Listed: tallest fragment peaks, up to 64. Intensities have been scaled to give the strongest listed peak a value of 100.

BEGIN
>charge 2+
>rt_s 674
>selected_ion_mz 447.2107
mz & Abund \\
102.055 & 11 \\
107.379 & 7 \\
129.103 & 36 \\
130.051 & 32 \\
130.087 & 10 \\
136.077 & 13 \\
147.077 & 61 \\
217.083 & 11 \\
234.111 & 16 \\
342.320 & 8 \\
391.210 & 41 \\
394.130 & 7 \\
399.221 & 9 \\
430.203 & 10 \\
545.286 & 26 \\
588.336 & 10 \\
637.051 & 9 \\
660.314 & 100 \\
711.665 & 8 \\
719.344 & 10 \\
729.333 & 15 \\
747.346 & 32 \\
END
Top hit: RFSPGDSQ
Estimated confidence: 0.99
Mods: none; Molecular formula: C37H56N12O14; Monoisotopic mass: 892.4039 Da; Precursor error: +3.3 ppm; Bonds covered: 4 of 7; Protein: Uncharacterized protein (SAMN02745219_02174, A0A1M6I145); Position in protein: 637-644; Measured neutral mass: 892.407 Da
Identified fragments: 660.314 (b6), 147.077 (y1), 391.210 (b3), 130.051 (y1-NH3), 747.346 (b7), 545.286 (b5), 234.111 (y2), 729.333 (b7-H2O), 217.083 (y2-NH3)

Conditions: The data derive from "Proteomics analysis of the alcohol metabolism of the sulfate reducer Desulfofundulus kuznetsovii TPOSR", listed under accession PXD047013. Organism of origin: Desulfofundulus sp. TPOSR. Recorded for this sample: strain: TPOSR (DSM 110707); genome: GCF_011393055.1; material: cells; treatment: lactate (20 mM) as electron donor; time: mid-exponential phase. The protease used was trypsin. Spectra were acquired by HCD fragmentation; the instrument was Orbitrap Exploris 480.